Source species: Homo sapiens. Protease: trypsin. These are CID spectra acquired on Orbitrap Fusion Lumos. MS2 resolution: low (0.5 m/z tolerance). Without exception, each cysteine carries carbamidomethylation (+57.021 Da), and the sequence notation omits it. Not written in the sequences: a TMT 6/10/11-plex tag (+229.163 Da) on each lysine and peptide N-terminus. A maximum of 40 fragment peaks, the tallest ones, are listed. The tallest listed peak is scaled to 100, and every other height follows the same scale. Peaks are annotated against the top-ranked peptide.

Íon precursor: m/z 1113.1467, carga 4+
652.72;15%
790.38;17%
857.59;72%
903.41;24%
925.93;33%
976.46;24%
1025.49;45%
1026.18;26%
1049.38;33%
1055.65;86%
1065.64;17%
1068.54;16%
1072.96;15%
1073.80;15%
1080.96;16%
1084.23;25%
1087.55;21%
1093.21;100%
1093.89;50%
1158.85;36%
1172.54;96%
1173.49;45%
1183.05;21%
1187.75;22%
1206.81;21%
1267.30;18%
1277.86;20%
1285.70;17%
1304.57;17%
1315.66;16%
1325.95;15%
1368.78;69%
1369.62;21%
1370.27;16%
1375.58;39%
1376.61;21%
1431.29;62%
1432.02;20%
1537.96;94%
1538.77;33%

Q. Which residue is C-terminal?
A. K (lysine).

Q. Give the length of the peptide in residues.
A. It contains 33 residues.

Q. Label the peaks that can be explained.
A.
976.46  y7
1172.54  y9 +PV
1285.70  y10 +I
857.59  y12^2 +AK
1267.30  y17^2
925.93  y19^3 +LE
1537.96  y22^2 +PSD
1025.49  y22^3
1049.38  y23^3 +A
1072.96  y24^3 +A
1183.05  y27^3 +SEN
1277.86  y30^3 +GNL
1315.66  y31^3 +I
790.38  b5
903.41  b6 +L
1304.57  b10
652.72  b10^2
1375.58  b11 +A
1368.78  b21^2
1055.65  b23^3 +AK
1093.21  b24^3 +I
1158.85  b26^3 +PV
1187.75  b27^3 +S
1206.81  b28^3 +G
1325.95  b31^3 +PFL
1173.49  y9+i
1376.61  b11+i

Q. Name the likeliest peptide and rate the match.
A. LYIGNLSENAAPSDLESIFKDAKIPVSGPFLVK (prob. 0.99)

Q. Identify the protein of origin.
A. Insulin-like growth factor 2 mRNA-binding protein 3 (IGF2BP3, O00425), residues 4 to 36.

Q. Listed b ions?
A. b5, b6, b10, b11, b21, b23, b24, b26, b27, b28 and b31.

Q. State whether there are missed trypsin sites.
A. Yes, 2: after K20 and K23.

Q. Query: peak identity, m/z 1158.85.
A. That peak, m/z 1158.85, is b26^3: the first 26 residues (LYIGNLSENAAPSDLESIFKDAKIPV), charge 3+.